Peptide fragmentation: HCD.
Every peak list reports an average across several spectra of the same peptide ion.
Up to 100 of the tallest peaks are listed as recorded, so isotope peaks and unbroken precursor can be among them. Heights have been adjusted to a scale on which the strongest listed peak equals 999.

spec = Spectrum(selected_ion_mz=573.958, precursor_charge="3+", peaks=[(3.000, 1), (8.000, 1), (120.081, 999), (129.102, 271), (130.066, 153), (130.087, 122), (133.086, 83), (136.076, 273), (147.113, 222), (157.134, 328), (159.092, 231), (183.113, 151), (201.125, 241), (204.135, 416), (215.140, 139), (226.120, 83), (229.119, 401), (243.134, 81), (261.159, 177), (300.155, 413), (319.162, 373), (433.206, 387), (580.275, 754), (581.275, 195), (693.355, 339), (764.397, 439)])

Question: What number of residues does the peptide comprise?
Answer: A total of 15 residues.

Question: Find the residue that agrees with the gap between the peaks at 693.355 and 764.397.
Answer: The step is 71.042; alanine (A) has residue mass 71.037 and matches it.

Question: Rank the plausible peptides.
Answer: IDAIWDELAIFNN(deam)GK (prob. 0.98)

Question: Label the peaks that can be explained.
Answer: 147.11: y1+ | 204.14: y2+ | 319.16: y3+ | 433.21: y4+ | 580.28: y5+ | 693.36: y6+ | 764.40: y7+ | 229.12: b2+ | 300.16: b3+ | 129.10: y1-H2O+ | 130.09: y1-NH3+ | 201.13: a2+ | 215.14: internal EL-CO | 243.13: internal EL | 261.16: internal IF | 120.08: Imm-F | 159.09: Imm-W | 581.28: y5+ isotope

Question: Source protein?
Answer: 3-octaprenyl-4-hydroxybenzoate carboxy-lyase (ubiD, P0AAB4), residues 481 to 495.

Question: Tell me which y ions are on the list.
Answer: y1, y2, y3, y4, y5, y6 and y7.